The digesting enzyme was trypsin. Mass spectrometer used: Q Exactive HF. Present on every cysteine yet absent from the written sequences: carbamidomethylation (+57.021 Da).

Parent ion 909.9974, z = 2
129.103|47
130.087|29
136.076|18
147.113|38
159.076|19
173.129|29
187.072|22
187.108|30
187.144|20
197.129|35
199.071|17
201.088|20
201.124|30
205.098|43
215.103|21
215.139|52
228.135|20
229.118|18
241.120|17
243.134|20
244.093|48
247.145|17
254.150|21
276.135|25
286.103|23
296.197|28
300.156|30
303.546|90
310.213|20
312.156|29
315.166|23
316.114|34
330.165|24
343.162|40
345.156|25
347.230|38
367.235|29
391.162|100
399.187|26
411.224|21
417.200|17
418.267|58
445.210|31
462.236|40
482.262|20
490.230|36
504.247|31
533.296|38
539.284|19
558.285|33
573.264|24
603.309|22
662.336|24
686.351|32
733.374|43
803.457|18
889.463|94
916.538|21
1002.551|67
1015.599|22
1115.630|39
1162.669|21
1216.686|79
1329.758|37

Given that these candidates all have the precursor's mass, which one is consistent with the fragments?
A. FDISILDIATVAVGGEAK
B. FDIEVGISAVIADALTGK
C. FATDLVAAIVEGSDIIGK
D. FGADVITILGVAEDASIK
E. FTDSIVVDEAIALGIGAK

The peptide is FGADVITILGVAEDASIK (D). How many b and y ions does each candidate match? 1 for A, 2 for B, 1 for C, 16 for D and 1 for E.

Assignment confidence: 99%
Annotated peaks: 129.103 -> y1-H2O; 130.087 -> y1-NH3; 147.113 -> y1; 159.076 -> AS internal; 173.129 -> SI-CO internal; 187.072 -> AD internal; 187.108 -> DV-CO internal; 187.144 -> IT-CO internal; 197.129 -> IT-H2O internal; 201.088 -> AE internal; 201.124 -> SI internal; 205.098 -> b2; 215.103 -> DV internal; 215.139 -> IT internal; 228.135 -> GVA internal; 244.093 -> GAD internal; 276.135 -> b3; 300.156 -> VAE internal; 316.114 -> AED internal; 343.162 -> GADV internal; 347.230 -> y3; 391.162 -> b4; 418.267 -> y4; 462.236 -> a5; 490.230 -> b5; 533.296 -> y5; 603.309 -> b6; 662.336 -> y6; 686.351 -> b7-H2O; 733.374 -> y7; 889.463 -> y9; 1002.551 -> y10; 1115.630 -> y11; 1216.686 -> y12; 1329.758 -> y13